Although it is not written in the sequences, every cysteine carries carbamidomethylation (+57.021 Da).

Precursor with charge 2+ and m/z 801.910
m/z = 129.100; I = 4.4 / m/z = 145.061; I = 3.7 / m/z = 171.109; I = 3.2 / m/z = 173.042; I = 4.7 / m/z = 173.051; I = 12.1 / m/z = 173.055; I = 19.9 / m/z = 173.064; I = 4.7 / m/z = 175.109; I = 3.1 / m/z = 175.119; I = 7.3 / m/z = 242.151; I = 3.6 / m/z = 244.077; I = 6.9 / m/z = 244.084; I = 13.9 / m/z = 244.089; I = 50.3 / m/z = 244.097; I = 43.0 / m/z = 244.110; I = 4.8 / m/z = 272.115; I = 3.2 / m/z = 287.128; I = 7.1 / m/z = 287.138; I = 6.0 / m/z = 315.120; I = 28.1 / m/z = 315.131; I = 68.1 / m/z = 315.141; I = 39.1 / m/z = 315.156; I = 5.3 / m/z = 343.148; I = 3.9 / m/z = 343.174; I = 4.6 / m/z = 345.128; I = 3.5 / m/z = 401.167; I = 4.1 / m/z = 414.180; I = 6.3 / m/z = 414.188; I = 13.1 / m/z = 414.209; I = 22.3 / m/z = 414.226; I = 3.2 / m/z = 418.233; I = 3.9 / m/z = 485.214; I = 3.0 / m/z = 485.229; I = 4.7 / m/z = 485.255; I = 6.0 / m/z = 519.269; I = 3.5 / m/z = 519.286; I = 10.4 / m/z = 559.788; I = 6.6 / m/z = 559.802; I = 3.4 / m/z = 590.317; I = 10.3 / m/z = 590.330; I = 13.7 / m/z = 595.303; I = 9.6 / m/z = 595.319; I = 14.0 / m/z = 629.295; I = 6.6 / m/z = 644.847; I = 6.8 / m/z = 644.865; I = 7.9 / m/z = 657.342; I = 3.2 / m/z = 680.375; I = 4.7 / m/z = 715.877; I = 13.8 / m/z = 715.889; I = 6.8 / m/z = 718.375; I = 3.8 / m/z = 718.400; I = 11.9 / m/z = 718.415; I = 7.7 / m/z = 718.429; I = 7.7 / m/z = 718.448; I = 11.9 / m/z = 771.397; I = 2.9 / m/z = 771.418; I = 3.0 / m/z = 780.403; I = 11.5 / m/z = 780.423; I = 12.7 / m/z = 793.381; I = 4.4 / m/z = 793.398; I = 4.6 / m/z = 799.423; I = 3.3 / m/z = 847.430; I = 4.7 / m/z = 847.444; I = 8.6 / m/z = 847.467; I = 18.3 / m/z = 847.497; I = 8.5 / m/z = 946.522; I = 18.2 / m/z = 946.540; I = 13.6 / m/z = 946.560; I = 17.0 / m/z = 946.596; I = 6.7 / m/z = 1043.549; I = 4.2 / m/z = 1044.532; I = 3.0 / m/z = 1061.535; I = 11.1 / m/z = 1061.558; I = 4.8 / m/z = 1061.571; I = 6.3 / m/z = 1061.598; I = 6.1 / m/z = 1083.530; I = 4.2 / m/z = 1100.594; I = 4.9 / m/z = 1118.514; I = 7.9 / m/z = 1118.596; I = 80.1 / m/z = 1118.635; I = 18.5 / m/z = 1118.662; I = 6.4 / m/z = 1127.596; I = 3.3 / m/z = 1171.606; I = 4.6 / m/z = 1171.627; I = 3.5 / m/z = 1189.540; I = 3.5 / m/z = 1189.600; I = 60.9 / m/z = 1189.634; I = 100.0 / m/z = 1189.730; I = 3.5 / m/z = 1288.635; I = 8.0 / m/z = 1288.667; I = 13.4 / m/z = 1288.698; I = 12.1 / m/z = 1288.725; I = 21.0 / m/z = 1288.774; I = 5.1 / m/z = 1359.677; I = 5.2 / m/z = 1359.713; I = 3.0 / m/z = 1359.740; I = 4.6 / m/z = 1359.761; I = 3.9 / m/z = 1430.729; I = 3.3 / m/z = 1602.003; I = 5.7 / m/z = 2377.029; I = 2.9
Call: [Carbamyl]-EAAVAGDVEKATTAAR
Match confidence: strong, 90%
Other contenders: none
Formula: C65H111N21O26
Monoisotopic mass: 1601.8009 Da
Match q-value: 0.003
Source protein: Small ribosomal subunit protein bS20 (rpsT, A0ABM9GV74)
Species: Streptomyces globisporus
Assigned peaks: {"145.061": "a1", "173.055": "b1", "175.119": "y1", "242.151": "internal AAV", "244.089": "b2", "287.138": "a3", "315.131": "b3", "401.167": "internal GDVE", "418.233": "y4", "485.229": "b5", "519.286": "y5", "559.788": "y11++", "590.330": "y6", "595.319": "y12++", "644.847": "y13++", "680.375": "y14++", "715.889": "y15++", "718.415": "y7", "793.398": "precursor-NH3++", "847.467": "y8", "946.540": "y9", "1043.549": "y10-H2O", "1044.532": "y10-NH3", "1061.558": "y10", "1118.596": "y11", "1171.606": "y12-H2O", "1189.634": "y12", "1288.698": "y13", "1359.713": "y14"}

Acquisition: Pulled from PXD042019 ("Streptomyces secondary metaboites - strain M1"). Sample origin: Streptomyces globisporus. Protease used: trypsin. Spectra from TripleTOF 5600.